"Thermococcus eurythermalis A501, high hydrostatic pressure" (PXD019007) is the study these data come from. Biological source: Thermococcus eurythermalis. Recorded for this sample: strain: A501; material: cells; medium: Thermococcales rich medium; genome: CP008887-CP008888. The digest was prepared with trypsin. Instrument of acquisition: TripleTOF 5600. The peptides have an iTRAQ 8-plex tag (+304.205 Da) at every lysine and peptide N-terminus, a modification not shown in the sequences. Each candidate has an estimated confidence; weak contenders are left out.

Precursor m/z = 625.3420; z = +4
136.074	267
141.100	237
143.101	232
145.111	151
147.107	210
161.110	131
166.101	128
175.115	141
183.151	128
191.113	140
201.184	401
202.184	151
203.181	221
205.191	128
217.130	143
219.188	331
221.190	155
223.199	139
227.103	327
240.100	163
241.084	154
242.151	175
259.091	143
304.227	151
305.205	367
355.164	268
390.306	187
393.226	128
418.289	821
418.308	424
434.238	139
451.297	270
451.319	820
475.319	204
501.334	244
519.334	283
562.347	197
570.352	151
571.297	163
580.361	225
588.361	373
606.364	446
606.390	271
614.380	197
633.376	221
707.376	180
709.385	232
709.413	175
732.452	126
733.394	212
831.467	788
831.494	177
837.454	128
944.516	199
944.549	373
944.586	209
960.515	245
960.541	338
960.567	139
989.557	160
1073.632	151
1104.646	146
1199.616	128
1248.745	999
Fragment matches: y1 (451.32) | y2 (580.36) | y3 (709.41) | y4 (837.45) | b1 (418.29) | b2 (519.33) | b6 (960.54) | b7 (1073.63) | y2-H2O (562.35) | b2-H2O (501.33) | b3-H2O (588.36) | a1 (390.31) | internal PEQ (355.16)
Top hit: ITSPEQLQAFLEQEEK
Assignment confidence: very high, 99%
Molecular formula: C97[13C]14H180N26[15N]2O36; Matched intensity: 26%; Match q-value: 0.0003; Source protein: Thermosome subunit (TEU_00840, A0A097QRA9); Protein positions: 259-274; Protein's organism: Thermococcus eurythermalis; Measured neutral mass: 2497.339 Da